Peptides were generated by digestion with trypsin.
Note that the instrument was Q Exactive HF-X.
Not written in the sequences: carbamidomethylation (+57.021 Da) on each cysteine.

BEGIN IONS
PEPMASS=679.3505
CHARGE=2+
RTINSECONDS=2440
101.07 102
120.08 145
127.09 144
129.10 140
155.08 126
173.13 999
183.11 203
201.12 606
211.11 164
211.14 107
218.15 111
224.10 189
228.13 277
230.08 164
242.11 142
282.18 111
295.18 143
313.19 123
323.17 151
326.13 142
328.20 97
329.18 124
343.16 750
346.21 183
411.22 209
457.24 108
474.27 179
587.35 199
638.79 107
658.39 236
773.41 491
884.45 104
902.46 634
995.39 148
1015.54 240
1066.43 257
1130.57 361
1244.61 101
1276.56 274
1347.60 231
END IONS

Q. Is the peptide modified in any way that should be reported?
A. No, there is none to report.

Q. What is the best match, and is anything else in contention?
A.
1) LNDLEDALQQAK (confidence 99%)

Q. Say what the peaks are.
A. y2 = 218.15, y3 = 346.21, y4 = 474.27, y5 = 587.35, y6 = 658.39, y7 = 773.41, y8 = 902.46, y9 = 1015.54, y10 = 1130.57, y11 = 1244.61, b2 = 228.13, b3 = 343.16, y1-H2O = 129.10, y2-NH3 = 201.12, y3-H2O = 328.20, y3-NH3 = 329.18, y4-NH3 = 457.24, b2-NH3 = 211.11, b3-NH3 = 326.13, ND internal = 230.08, ALQ internal = 313.19, immonium Q = 101.07

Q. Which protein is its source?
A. Keratin, type II cytoskeletal 1 (KRT1, P04264, Homo sapiens), residues 444 to 455.

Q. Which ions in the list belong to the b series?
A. b2 and b3.

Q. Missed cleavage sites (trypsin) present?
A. It has none.